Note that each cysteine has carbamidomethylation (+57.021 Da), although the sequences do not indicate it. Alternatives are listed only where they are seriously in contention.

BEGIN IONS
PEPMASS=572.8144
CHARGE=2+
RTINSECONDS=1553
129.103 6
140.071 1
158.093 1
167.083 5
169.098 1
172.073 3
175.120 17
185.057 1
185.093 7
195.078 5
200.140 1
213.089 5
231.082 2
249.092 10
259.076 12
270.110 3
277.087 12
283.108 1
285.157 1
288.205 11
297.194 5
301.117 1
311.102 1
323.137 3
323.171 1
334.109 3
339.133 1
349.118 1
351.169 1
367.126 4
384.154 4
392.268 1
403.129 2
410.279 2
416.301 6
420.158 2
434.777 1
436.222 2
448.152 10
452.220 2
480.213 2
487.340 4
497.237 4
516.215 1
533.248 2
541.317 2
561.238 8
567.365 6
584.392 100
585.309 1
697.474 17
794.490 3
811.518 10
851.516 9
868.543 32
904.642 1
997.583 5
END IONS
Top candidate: M[Oxidation]EGNLPAKLR
Probability: 99%
Matched intensity: 85% | From protein: G protein-activated inward rectifier potassium channel 1 (KCNJ3, P48549) | Position in protein: 484-493 | Measured neutral mass: 1143.614 Da
Ions assigned: y5 at 584.392; y8 at 868.543; y6 at 697.474; y1 at 175.120; b2-H2O at 259.076; b2 at 277.087; y2 at 288.205; a2 at 249.092; b4 at 448.152; y7 at 811.518; y8-NH3 at 851.516; b5 at 561.238; y5-NH3 at 567.365; y3 at 416.301; y9 at 997.583; int(PAK) at 297.194; b2-CH4SO at 213.089; b4-CH4SO at 384.154; b5-CH4SO at 497.237; y4 at 487.340; b3 at 334.109; int(GN) at 172.073; y7-NH3 at 794.490; b3-CH4SO at 270.110; int(LPAK) at 410.279; a4 at 420.158; int(EGN-H2O) at 283.108; int(PA) at 169.098; int(EGN) at 301.117; y1-NH3 at 158.093; int(AK) at 200.140; int(GNL) at 285.157; y8 2+ at 434.777

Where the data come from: Organism of origin: Homo sapiens. The sample was digested using trypsin. Fragmentation technique: HCD.